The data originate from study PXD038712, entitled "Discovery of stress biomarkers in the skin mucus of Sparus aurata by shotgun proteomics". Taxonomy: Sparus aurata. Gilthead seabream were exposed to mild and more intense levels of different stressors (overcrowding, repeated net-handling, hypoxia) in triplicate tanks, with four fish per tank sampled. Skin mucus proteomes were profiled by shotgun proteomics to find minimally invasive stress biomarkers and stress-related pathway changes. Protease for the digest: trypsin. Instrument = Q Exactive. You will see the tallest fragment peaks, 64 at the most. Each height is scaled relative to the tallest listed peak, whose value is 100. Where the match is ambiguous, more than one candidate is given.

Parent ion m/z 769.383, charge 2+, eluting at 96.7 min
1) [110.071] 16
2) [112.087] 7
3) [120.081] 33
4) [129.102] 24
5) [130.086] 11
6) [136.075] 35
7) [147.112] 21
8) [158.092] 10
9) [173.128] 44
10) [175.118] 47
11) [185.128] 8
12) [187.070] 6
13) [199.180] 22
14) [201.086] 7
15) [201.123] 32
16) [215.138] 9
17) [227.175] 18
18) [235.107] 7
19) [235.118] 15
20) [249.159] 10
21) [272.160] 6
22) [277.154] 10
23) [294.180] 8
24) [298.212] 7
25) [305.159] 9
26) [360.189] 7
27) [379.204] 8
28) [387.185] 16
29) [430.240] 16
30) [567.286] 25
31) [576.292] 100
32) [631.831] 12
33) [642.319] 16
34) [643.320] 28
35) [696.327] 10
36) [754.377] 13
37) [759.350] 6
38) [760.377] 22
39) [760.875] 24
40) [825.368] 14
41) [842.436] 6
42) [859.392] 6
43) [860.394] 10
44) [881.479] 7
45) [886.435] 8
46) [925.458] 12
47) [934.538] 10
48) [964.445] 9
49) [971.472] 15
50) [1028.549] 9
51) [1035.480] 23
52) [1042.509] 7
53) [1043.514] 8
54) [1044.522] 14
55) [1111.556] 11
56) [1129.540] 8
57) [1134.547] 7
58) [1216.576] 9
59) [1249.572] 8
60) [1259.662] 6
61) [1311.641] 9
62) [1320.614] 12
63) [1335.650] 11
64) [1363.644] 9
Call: SLADVAREEASSFR (99%)
Intensity explained: 57%
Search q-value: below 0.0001
Protein match: Proteasome subunit alpha type (PSMA3, A0A671YKZ2)
Protein positions: 110-123
Precursor neutral mass: 1536.751 Da
Peak identities:
mz,ion
175.118,y(1)
567.286,y(5)
696.327,y(6)
825.368,y(7)
576.292,y(10)++
201.123,b(2)
272.160,b(3)
387.185,b(4)
842.436,b(8)
971.472,b(9)
1042.509,b(10)
1129.540,b(11)
1216.576,b(12)
1363.644,b(13)
158.092,y(1)-NH3
305.159,y(2)-NH3
964.445,y(8)-NH3
1035.480,y(9)-NH3
1134.547,y(10)-NH3
1249.572,y(11)-NH3
1320.614,y(12)-NH3
173.128,a(2)
1335.650,a(13)
760.377,p-H2O++
760.875,p-NH3++
185.128,internal-LA
187.070,internal-AD
201.086,internal-EA
235.107,internal-SF
112.087,immonium R-NH3
120.081,immonium F
1043.514,b(10) iso1